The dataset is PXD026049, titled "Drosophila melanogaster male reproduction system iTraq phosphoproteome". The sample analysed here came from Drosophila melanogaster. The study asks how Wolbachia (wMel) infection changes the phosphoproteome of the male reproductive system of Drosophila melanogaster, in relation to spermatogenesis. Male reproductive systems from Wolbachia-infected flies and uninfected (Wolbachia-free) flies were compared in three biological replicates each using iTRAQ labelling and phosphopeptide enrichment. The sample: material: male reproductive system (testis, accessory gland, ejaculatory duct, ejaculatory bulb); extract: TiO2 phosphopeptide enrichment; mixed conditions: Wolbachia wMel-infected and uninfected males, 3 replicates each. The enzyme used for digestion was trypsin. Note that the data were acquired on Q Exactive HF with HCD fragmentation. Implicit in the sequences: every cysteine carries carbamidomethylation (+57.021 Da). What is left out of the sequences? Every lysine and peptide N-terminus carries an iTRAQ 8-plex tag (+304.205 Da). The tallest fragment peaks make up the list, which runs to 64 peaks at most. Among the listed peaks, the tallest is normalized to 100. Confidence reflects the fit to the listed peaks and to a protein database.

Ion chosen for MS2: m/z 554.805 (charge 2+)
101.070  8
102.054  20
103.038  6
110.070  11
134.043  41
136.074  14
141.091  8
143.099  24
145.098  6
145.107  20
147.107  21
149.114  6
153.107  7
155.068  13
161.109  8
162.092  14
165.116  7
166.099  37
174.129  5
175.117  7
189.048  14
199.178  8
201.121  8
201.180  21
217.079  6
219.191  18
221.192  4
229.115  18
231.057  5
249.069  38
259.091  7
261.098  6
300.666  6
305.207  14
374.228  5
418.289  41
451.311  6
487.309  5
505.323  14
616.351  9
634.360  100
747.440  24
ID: ISEIIDD (low); else LSELLDD (low)
The I/L forms fit the peaks equally well.
Measured neutral mass: 1107.595 Da
Ion assignments under the best match:
102.05,immonium E
134.04,y1
231.06,y2-H2O
249.07,y2
305.21,intact tag
418.29,b1
487.31,b2-H2O
505.32,b2
616.35,b3-H2O
634.36,b3
747.44,b4